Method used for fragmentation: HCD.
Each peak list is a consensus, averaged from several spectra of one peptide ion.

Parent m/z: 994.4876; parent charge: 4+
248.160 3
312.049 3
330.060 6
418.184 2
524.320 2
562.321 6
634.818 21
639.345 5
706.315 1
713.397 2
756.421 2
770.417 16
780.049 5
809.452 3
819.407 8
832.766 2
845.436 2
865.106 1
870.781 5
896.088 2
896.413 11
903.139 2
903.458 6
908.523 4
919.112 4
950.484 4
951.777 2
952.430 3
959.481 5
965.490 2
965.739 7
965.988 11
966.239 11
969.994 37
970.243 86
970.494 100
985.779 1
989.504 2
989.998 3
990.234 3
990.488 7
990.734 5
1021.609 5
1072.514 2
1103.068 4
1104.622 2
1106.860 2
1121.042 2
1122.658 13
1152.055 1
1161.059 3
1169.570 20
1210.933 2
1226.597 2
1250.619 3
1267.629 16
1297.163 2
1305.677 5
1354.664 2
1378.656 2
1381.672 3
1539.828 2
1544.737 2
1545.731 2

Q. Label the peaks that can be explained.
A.
248.160 → y2 +TK
562.321 → y5 +TNV
845.436 → y8 +PAD
959.481 → y10 +GG
1267.629 → y13 +PPN
1381.672 → y14 +N
1544.737 → y15 +Y
950.484 → y19^2
1072.514 → y21^2 +ED
1121.042 → y22^2 +P
1169.570 → y23^2 +P
780.049 → y23^3
1226.597 → y24^2 +N
951.777 → y27^3 +PS[Phospho]H
524.320 → b6
639.345 → b7 +D
809.452 → b9 +GI
908.523 → b10 +V
1021.609 → b11 +I
1122.658 → b12 +T
819.407 → b16^2
1152.055 → b23^2
1354.664 → b26^2 +KYN
1161.059 → y23-17^2
713.397 → b15-98^2
1539.828 → b16-98
770.417 → b16-98^2
989.504 → b20-98^2
1103.068 → b23-98^2
1305.677 → b26-98^2
969.994 → parent-98^4
990.234 → parent-17^4
970.243 → parent-98^4 13C
970.494 → parent-98^4 13C2
989.998 → b20-98^2 13C
990.488 → parent-17^4 13C
990.734 → parent-17^4 13C2
1545.731 → y15 13C

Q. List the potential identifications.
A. KGGPLADGIVITPS[Phospho]HNPPEDGGIKYNPPNGGPADTNVTK
Assignment confidence: very likely, 85%
Competing matches: KGGPLADGIVIT[Phospho]PSHNPPEDGGIKYNPPNGGPADTNVTK (long shot, 15%)
Positional isomers that this scan does not fully resolve.

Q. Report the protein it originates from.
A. Phosphoglucomutase (pgm, P36938), residues 133 to 171.

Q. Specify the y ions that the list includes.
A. y2, y5, y8, y10, y13, y14, y15, y19, y21, y22, y23, y24 and y27.